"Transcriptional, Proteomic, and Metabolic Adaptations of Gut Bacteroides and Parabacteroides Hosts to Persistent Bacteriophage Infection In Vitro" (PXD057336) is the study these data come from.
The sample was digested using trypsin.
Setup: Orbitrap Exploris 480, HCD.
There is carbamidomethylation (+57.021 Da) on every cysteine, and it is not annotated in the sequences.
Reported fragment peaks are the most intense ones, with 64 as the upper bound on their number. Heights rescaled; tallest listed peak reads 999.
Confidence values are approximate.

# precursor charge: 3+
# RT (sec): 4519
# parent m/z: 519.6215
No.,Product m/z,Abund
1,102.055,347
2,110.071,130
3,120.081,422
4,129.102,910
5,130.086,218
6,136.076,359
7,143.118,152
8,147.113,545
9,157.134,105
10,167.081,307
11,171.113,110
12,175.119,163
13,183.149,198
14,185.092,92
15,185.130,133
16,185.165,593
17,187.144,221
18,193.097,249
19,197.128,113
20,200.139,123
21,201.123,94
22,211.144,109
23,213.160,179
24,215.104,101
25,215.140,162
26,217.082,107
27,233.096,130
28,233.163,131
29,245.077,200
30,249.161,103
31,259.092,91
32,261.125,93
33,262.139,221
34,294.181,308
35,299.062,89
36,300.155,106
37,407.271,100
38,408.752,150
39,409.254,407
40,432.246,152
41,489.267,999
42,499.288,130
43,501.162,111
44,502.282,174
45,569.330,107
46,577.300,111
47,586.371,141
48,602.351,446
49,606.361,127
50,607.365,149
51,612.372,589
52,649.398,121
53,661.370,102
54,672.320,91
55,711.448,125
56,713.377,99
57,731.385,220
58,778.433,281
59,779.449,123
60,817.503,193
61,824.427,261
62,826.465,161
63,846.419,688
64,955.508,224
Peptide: AKELGLVDELGGLDK
Posterior probability: 90%
Lower-ranked matches: AKELGLVDELGGIDK [10%]
Molecular formula: C68H117N17O24; Calculated mass: 1555.8457 Da; Mass error: -2.0 ppm
Assigned peaks, taking the likeliest candidate: 147.113 [y1], 262.139 [y2], 432.246 [y4], 489.267 [y5], 602.351 [y6], 731.385 [y7], 846.419 [y8], 200.139 [b2], 499.288 [b5], 612.372 [b6], 826.465 [b8], 955.508 [b9], 129.102 [y1-H2O], 130.086 [y1-NH3], 713.377 [y7-H2O], 300.155 [ELG internal], 102.055 [immonium E]